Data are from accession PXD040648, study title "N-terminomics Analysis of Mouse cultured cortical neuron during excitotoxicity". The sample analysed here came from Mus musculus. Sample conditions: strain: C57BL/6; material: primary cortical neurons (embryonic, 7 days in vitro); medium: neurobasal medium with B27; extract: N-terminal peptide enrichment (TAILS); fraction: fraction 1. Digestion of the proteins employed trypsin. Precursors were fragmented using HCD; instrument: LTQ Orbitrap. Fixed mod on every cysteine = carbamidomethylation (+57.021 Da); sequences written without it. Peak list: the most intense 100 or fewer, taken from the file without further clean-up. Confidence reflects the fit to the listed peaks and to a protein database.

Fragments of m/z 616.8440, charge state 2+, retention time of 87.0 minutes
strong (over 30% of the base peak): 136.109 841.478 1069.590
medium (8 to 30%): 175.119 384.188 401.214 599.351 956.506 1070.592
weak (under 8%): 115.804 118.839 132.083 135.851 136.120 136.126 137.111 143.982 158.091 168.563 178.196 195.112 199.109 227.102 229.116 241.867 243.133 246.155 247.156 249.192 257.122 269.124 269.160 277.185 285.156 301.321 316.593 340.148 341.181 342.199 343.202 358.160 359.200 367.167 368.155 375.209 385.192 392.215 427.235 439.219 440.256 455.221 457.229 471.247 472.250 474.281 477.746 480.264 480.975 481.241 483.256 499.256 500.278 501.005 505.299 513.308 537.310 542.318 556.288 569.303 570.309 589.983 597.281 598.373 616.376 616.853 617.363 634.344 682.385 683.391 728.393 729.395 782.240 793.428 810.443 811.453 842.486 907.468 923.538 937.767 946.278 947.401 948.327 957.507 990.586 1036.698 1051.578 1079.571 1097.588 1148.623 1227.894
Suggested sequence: [Dimethyl:2H(4)]-MLDLEVVPER
Confidence: fairly high, 90%
Modifications: a deuterated dimethyl label on the N-terminus | Chemical formula: C54H89[2H]4N13O17S | Precursor mass error: -4.0 ppm | Protein: Phagosome assembly factor 1 (Phaf1, Q922R1) | Location: 1-10
Explained peaks: 136.109 a1 | 137.111 a1 isotope | 158.091 y1-NH3 | 175.119 y1 | 199.109 internal-PE-CO | 227.102 internal-PE | 243.133 internal-LE | 249.192 a2 | 277.185 b2 | 340.148 internal-DLE-H2O | 358.160 internal-DLE | 384.188 y3-NH3 | 385.192 y3-NH3 isotope | 392.215 b3 | 401.214 y3 | 457.229 internal-DLEV | 471.247 internal-LDLE | 472.250 internal-LDLE isotope | 483.256 y4-NH3 | 500.278 y4 | 505.299 b4 | 599.351 y5 | 634.344 b5 | 728.393 y6 | 729.395 y6 isotope | 841.478 y7 | 842.486 y7 isotope | 956.506 y8 | 957.507 y8 isotope | 1051.578 y9-H2O | 1069.590 y9 | 1070.592 y9 isotope